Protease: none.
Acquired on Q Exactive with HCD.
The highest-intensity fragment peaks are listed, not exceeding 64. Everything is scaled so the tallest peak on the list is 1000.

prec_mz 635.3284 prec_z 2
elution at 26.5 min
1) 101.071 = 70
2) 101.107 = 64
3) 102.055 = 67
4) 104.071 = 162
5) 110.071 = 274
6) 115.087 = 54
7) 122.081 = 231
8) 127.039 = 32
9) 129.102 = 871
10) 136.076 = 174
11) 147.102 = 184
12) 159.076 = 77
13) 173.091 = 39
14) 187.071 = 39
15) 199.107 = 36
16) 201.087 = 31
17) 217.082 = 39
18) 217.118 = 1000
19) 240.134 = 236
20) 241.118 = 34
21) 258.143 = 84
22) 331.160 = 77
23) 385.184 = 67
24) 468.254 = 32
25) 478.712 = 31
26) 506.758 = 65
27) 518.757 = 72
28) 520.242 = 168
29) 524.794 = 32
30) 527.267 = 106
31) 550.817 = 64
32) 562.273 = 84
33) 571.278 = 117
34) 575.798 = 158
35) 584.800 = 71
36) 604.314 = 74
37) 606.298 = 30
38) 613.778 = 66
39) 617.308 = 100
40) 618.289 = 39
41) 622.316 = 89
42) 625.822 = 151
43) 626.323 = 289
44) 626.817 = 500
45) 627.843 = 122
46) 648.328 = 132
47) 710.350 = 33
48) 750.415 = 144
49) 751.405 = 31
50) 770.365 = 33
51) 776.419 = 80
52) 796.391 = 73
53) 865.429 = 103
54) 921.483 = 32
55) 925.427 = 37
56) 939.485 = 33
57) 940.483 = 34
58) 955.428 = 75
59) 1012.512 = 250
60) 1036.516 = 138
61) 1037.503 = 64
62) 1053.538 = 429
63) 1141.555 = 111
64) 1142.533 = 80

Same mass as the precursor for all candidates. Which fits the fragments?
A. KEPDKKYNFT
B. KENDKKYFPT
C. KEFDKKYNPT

Answer C: KEFDKKYNPT.

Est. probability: 0.99
Explained peaks: a1 (101.107), y1-H2O (102.055), immonium Y (136.076), y2-H2O (199.107), y2 (217.118), b2-H2O (240.134), b2-NH3 (241.118), b2 (258.143), y3 (331.160), y8++ (506.758), b8-NH3++ (518.757), b4 (520.242), b8++ (527.267), y9-H2O++ (562.273), y9++ (571.278), b9++ (575.798), y5-H2O (604.314), y5 (622.316), prec-H2O++ (626.323), prec-NH3++ (626.817), b5 (648.328), y6 (750.415), b6 (776.419), y7 (865.429), b7-H2O (921.483), b7 (939.485), b7 isotope (940.483), y8 (1012.512), b8-NH3 (1036.516), b8 (1053.538), y9 (1141.555)